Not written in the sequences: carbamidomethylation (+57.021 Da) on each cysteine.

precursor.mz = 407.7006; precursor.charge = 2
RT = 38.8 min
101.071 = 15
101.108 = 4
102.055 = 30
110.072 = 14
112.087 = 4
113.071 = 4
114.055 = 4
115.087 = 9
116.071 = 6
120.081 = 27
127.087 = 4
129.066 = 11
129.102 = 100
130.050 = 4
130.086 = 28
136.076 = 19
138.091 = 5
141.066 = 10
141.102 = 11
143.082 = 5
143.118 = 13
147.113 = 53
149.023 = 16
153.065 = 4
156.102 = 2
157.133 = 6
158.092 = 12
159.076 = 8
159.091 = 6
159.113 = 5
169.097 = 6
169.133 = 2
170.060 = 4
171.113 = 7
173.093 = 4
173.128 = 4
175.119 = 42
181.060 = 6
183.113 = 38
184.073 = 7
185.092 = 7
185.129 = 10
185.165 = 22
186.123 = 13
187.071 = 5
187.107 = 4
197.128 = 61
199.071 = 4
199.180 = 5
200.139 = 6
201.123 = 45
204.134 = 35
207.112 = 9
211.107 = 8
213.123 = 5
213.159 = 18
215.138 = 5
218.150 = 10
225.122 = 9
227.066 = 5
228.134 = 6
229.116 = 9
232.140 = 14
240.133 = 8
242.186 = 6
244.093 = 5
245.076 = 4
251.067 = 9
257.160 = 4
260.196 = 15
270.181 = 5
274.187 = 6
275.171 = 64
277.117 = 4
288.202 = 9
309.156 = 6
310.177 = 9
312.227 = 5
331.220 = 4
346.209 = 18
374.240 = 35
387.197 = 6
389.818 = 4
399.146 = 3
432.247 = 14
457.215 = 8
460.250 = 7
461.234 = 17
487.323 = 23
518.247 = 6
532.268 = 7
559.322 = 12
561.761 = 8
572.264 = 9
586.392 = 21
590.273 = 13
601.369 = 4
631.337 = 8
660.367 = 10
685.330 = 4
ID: [Gln->pyro-Glu]-QLEDAGAK, 0.99
Elemental formula: C34H55N9O14 | Theoretical neutral mass: 813.3868 Da | Precursor mass error: -0.2 ppm | Intensity explained: 39% | Backbone bonds with an ion: 6 of 7 | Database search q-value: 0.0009 | Taxon: Chlorella vulgaris | Observed mass: 813.387 Da
Peaks accounted for: Q immonium (101.071) | K immonium (101.108) | E immonium (102.055) | y1-H2O (129.102) | y1-NH3 (130.086) | y1 (147.113) | a2 (197.128) | y2-H2O (200.139) | y2-NH3 (201.123) | b2-H2O (207.112) | y2 (218.150) | b2 (225.122) | internal-DAG (244.093) | y3-H2O (257.160) | y3 (275.171) | y4 (346.209) | y5 (461.234) | y6-H2O (572.264) | y6 (590.273)

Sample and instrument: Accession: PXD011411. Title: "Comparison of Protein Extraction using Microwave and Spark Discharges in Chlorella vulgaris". This one is from Chlorella vulgaris. Sample details: material: whole cells; treatment: spark discharge; extract: pellet; time: directly processed. Digestion protease: trypsin. Precursors were fragmented using HCD; instrument: Q Exactive.